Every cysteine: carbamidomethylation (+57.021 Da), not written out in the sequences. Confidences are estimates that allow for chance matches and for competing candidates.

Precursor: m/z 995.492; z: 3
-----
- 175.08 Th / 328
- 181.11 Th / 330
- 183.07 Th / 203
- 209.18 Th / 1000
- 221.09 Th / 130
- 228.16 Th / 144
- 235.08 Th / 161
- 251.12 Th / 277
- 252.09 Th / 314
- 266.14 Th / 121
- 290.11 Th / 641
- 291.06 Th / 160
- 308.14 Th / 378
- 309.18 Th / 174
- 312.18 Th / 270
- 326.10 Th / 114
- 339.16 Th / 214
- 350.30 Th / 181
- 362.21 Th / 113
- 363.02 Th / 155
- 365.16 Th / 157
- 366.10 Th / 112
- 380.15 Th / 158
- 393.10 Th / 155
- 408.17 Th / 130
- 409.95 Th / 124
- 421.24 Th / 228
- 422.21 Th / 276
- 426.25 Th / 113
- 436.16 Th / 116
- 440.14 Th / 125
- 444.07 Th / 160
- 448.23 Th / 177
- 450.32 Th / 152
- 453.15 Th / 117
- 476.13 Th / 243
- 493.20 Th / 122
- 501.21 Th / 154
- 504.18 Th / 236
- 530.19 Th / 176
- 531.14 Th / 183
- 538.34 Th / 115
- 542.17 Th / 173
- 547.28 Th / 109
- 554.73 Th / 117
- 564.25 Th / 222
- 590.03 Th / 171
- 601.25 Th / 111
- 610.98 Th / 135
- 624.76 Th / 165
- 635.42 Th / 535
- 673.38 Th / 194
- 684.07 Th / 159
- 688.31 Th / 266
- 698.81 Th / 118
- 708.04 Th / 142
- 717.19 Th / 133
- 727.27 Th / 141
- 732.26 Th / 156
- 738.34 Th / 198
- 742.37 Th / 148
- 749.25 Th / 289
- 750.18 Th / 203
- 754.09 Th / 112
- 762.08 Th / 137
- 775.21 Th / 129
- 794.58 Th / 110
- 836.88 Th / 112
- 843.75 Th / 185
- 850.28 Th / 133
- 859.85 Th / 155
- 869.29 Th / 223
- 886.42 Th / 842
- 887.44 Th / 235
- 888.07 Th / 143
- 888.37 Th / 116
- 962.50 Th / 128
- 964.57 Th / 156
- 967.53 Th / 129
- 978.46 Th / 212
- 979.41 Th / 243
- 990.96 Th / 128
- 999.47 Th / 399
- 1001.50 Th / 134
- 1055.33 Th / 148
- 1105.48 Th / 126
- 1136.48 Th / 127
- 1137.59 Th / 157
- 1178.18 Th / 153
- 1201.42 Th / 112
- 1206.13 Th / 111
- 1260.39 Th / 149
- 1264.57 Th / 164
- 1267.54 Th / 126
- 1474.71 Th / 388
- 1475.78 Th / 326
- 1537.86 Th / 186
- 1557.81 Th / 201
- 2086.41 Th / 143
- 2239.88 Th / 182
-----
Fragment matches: y1 (175.08) | y3 (393.10) | y4 (450.32) | y6 (635.42) | y7 (749.25) | y8 (886.42) | y9 (999.47) | y10 (1136.48) | y11 (1264.57) | y13 (1474.71) | y13(2+) (738.34) | b2 (209.18) | b3 (308.14) | b4 (421.24) | b9 (1001.50) | b9(2+) (501.21) | y14-H2O (1557.81) | a2 (181.11) | b3-H2O or y5(2+) (290.11) | y13 M+1 (1475.78)
Candidates, best first:
1. HAVIHNQSNGSTYTPLQHIHNGQGAFR (secure)
Formula: C129H194N44O39; Monoisotopic mass: 2983.4550 Da; Cleavages seen: 14 of 26; From protein: 2-oxoglutarate dehydrogenase E1 component (sucA, P0AFG5); Protein positions: 627-653; Taxon: Escherichia coli; Precursor neutral mass: 2983.454 Da; Residues the ladder does not order: H1-A2, H5-N9, G10-T14, P15-L16, G22-Q23, A25-F26

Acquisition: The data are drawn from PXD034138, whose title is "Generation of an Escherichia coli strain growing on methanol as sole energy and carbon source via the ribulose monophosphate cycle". The material is from Escherichia coli. Digested with trypsin. The instrument was Orbitrap Fusion Lumos. Fragments were measured at unit resolution, so match them within 0.5 m/z.